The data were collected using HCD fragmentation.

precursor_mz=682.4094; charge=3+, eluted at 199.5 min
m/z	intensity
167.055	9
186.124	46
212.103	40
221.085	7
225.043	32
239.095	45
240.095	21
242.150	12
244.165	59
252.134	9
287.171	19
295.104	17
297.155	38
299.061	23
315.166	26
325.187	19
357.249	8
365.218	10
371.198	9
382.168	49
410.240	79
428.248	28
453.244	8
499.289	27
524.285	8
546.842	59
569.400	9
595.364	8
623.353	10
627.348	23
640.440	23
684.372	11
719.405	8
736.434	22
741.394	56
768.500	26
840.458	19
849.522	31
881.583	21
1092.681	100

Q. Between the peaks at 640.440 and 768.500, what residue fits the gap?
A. Between the peaks lies a gap of 128.060, matching glutamine (Q), for which the residue mass is 128.059.

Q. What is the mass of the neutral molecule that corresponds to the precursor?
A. It comes to 2044.206 Da, via (m/z − 1.00728) × 3.

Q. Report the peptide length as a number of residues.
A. 21 residues long.

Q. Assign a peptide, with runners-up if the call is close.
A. GGVTIAQGGVLPNIQAVLLPK
Assignment confidence: 99%

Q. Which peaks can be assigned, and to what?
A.
186.124: a3
212.103: internal PN
242.150: internal IQ
244.165: y2
287.171: a4
297.155: b4-18
315.166: b4
325.187: internal LPN
357.249: y3
410.240: b5-18
428.248: b5
453.244: internal PNIQ
499.289: b6
524.285: internal PNIQA
546.842: y10^2
569.400: y5
623.353: internal PNIQAV
627.348: b7
640.440: y6
684.372: b8
741.394: b9
768.500: y7
840.458: b10
881.583: y8
1092.681: y10

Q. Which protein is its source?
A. Histone H2A type 1-A (H2AC1, Q96QV6), residues 99 to 119; number of other genes with the same peptide: 2.